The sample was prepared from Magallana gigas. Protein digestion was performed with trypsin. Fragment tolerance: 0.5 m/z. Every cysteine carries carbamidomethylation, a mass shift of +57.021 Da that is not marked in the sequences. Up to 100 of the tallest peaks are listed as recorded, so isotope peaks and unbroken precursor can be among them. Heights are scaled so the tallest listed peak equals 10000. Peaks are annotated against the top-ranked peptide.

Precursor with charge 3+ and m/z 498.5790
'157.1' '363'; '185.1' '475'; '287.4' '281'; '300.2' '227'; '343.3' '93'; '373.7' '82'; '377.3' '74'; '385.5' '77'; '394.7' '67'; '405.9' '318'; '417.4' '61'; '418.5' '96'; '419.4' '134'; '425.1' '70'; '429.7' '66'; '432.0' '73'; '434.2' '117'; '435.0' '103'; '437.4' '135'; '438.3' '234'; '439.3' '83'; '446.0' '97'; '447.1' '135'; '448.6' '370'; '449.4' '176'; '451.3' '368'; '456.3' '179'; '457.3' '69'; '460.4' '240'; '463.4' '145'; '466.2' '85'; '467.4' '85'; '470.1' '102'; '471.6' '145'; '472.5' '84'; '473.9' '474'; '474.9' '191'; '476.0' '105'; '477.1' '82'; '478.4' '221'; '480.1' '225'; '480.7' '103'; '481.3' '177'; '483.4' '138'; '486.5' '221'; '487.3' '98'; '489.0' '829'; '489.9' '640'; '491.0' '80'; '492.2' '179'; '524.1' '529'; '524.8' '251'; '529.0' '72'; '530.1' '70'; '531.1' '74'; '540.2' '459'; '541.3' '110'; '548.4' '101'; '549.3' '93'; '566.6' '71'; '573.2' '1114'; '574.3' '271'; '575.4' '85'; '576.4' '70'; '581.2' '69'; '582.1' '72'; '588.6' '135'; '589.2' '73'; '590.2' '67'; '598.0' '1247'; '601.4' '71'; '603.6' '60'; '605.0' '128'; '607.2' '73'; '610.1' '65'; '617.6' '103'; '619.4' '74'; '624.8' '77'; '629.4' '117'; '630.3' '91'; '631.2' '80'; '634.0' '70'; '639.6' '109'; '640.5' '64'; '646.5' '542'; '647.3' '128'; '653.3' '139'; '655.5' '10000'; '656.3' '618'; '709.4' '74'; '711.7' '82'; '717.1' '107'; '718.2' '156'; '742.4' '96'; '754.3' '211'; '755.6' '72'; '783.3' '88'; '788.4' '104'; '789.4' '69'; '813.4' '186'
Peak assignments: 185.1 b2, 300.2 b3, 438.3 y7²⁺, 473.9 y8²⁺, 489.0 y4, 598.0 y10²⁺, 655.5 y11²⁺
Peptide call: AIDFTAEQEN(deam)AKR
Conf.: likely, 70%
Also possible: AIDFTAEQ(deam)ENAKR [unlikely, 25%]
Localization is not certain.
Protein: Uncharacterized protein (CGI_10010434, K1QE43) | Position in protein: 142-154 | Taxon: Magallana gigas | Observed mass: 1492.715 Da